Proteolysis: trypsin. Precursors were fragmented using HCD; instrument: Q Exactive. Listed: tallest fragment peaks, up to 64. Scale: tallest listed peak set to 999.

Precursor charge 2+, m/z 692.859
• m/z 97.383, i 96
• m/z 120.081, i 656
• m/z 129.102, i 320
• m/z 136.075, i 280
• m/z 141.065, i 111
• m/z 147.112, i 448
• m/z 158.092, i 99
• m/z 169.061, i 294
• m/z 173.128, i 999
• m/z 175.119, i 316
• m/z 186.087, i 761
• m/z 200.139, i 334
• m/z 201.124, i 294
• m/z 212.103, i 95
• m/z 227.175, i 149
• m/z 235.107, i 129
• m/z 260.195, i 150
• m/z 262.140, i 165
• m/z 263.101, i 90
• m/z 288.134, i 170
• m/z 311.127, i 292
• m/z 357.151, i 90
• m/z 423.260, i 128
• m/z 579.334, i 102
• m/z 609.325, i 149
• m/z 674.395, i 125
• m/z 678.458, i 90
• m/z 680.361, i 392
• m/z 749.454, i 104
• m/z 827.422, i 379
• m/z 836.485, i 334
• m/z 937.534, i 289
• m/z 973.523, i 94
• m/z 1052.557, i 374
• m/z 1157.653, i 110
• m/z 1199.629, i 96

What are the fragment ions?
120.08 immonium F, 129.10 y1-H2O+, 136.08 immonium Y, 147.11 y1+, 158.09 a2+, 169.06 b2-NH3+, 186.09 b2+, 235.11 internal FD-CO, 260.20 y2+, 263.10 internal FD, 423.26 y3+, 749.45 y6+, 836.49 y7+, 937.53 y8+, 1052.56 y9+, 1199.63 y10+

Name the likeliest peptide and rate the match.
{"ANFDTSVNLYLK": 0.99}

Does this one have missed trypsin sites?
No site was missed.

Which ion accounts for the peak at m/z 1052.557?
The ion y9+ gives the peak at m/z 1052.557; it corresponds to the last 9 residues (DTSVNLYLK), charge 1+.